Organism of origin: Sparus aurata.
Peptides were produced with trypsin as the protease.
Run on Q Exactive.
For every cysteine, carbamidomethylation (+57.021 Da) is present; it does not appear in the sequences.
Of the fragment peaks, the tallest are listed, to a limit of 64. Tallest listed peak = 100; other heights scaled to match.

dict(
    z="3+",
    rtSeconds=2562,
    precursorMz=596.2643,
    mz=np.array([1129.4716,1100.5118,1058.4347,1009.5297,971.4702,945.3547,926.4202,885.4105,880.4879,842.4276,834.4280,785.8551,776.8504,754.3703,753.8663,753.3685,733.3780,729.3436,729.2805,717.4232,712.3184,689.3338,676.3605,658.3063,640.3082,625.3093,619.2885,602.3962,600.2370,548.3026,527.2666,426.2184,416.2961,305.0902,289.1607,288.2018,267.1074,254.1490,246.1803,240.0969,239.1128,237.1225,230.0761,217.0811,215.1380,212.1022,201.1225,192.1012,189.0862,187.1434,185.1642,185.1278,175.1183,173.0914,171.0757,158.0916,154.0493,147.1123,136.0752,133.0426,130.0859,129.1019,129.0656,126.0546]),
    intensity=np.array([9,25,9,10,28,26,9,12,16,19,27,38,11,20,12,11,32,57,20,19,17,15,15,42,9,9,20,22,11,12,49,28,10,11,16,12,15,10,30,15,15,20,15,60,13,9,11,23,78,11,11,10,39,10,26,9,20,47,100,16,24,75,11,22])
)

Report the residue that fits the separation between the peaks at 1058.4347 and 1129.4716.
Gap of 71.0369 observed, consistent with residue mass 71.0371 for alanine (A).

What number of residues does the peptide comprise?
Length: 15 residues.

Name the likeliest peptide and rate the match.
1. SEFGEHEEIAMTHNR	secure, 99%

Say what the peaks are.
175.1183 = y1; 289.1607 = y2; 426.2184 = y3; 527.2666 = y4; 658.3063 = y5; 729.3436 = y6; 842.4276 = y7; 971.4702 = y8; 1100.5118 = y9; 619.2885 = y10++; 712.3184 = y12++; 785.8551 = y13++; 217.0811 = b2; 945.3547 = b8; 1058.4347 = b9; 1129.4716 = b10; 158.0916 = y1-NH3; 776.8504 = y13-H2O++; 189.0862 = a2; 185.1278 = int IA; 239.1128 = int TH; 267.1074 = int EH
Looks chimeric with: YTQQQEEYDSVLRK [z=3] - 147.1123 = y1; 416.2961 = y3; 602.3962 = y5; 717.4232 = y6; 880.4879 = y7; 1009.5297 = y8